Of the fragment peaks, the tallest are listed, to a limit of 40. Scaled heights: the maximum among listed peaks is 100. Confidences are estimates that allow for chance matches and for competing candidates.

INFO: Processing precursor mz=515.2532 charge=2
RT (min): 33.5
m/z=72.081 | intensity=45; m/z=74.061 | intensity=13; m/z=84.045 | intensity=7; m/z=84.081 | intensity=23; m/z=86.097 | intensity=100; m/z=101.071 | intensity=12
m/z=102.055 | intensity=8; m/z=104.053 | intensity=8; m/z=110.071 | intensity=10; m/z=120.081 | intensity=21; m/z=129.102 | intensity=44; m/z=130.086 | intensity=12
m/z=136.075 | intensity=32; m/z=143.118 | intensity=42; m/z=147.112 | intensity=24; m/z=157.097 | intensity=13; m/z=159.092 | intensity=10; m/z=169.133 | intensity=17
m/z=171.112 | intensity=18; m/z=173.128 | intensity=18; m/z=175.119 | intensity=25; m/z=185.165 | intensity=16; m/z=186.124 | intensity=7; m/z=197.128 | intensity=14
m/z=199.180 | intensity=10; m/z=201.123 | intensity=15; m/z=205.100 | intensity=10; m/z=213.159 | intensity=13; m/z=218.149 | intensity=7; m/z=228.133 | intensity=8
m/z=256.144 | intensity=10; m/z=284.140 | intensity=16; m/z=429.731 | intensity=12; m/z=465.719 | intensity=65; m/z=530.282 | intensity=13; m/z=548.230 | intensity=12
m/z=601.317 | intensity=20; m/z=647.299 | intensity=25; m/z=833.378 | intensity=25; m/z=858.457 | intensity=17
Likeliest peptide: VPWVDDNGK
Estimated probability: 99%
Modified residues: none
Mass error: -0.8 ppm
Share of listed intensity explained: 40%
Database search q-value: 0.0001
Peak identities: y8++ (465.719); Imm-V (72.081); y1-H2O (129.102); y7 (833.378); y6 (647.299); y1 (147.112); Imm-K-NH3 (84.081); a2 (169.133); b2 (197.128); y1-NH3 (130.086); y5 (548.230); Imm-W (159.092); y2-H2O (186.124)

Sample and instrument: Digestion protease: trypsin.